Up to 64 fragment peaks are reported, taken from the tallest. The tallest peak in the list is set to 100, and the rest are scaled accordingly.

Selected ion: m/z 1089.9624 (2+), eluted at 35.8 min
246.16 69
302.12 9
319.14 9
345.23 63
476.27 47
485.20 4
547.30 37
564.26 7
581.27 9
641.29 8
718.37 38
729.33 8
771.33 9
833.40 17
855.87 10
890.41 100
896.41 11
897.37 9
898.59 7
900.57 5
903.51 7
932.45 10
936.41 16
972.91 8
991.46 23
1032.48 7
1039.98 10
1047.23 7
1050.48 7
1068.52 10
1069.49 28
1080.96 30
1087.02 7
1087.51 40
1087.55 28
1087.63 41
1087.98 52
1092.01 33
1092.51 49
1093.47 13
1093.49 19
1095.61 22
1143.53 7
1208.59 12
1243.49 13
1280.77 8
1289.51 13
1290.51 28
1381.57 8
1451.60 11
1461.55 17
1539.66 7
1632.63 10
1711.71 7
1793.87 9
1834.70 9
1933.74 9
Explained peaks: y2 = 246.16 | y3 = 345.23 | y4 = 476.27 | y5 = 547.30 | b6 = 641.29 | y7 = 718.37 | y8 = 833.40 | y17(2+) = 855.87 | y9 = 890.41 | b9 = 936.41 | y19(2+) = 972.91 | y10 = 991.46 | p-H2O(2+) = 1080.96 | y12 = 1243.49 | b12 = 1289.51 | y14 = 1451.60 | b14 = 1461.55 | b16 = 1632.63 | b18 = 1834.70 | b19 = 1933.74
Possible sequences:
1. AYFSATSAHTC[Trioxidation]TGDGNAMVAR	85%
PTMs: trioxidation on C11 | Molecular formula: C88H135N27O34S2 | Calculated monoisotopic mass: 2177.9106 Da | Precursor mass error: -0.2 ppm | Share of listed intensity explained: 49% | Bond coverage: 13 of 20 | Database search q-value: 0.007 | Neutral mass: 2177.910 Da

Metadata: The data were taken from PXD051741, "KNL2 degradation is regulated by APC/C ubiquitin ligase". This sample is of Arabidopsis thaliana origin. The sample: extract: IgG bead affinity purification, in-gel tryptic digest. The digesting enzyme was trypsin. The experiment used maXis as its mass spectrometer.